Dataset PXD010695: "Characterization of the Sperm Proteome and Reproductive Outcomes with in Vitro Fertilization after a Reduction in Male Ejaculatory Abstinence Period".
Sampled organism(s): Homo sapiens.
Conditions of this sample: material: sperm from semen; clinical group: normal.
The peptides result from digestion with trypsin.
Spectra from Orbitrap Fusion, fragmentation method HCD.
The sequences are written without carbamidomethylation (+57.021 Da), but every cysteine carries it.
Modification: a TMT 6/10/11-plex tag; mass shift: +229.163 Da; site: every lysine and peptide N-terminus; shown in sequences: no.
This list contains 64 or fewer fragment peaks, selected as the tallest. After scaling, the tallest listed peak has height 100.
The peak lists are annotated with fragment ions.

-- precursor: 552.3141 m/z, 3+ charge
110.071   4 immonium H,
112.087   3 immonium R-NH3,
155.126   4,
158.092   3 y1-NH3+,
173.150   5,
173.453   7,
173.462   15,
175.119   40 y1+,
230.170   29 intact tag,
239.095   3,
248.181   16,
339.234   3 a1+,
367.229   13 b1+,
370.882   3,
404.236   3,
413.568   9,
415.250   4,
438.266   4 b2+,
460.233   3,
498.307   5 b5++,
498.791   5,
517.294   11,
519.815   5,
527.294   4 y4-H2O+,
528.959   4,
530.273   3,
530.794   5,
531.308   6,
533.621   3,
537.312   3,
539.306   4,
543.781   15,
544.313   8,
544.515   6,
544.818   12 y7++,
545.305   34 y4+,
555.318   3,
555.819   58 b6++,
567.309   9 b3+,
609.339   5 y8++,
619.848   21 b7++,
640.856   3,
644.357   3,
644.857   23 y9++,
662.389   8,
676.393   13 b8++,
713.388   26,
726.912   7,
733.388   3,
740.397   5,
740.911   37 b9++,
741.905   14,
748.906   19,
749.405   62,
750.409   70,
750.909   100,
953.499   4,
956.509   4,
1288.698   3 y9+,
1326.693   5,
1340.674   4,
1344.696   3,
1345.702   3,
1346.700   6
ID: HAEAKDQLER
Assignment confidence: 99%
Chemical formula: C65[13C]8H121N19[15N]2O22; Bonds covered: 8 of 9; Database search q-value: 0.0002; Protein: Outer dynein arm-docking complex subunit 3 (ODAD3, A5D8V7); Protein's organism: Homo sapiens; Observed mass: 1653.920 Da; Residues the ladder does not order: A4-K5